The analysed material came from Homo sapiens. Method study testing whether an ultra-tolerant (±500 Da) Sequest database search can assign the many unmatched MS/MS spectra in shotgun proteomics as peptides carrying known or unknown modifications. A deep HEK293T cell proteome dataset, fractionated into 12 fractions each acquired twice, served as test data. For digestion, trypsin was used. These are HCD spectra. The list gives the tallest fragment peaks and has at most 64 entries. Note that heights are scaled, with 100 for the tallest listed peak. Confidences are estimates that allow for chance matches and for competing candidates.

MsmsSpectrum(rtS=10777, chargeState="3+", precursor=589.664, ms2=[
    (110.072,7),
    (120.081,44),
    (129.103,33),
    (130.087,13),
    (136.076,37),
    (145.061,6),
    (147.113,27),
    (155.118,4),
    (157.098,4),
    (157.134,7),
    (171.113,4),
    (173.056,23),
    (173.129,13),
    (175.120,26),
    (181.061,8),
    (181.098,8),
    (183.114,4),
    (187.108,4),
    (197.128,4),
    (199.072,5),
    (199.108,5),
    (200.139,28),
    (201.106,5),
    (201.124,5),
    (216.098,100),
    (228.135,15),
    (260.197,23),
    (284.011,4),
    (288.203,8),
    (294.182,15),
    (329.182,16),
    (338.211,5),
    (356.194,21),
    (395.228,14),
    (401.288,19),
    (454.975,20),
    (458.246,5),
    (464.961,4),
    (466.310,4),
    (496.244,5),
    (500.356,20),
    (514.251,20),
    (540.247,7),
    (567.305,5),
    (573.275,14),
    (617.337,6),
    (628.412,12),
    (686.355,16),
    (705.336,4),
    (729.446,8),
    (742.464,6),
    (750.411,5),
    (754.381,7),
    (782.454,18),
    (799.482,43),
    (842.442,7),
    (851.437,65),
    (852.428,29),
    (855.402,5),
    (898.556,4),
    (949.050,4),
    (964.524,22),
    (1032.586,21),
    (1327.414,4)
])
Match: NLQPTLSDVGNQVLLR [secure, 99%]
Monoisotopic mass: 1765.9686 Da
Intensity explained: 32%
Species: Homo sapiens
What each peak is:
ion	m/z
b8-H2O	851.437
y7	799.482
a2	200.139
y1	175.120
b3	356.194
y4	500.356
internal PTLSD	514.251
y3	401.288
y7-NH3	782.454
b2	228.135
y5	628.412
y2	288.203
y6	742.464
y8	898.556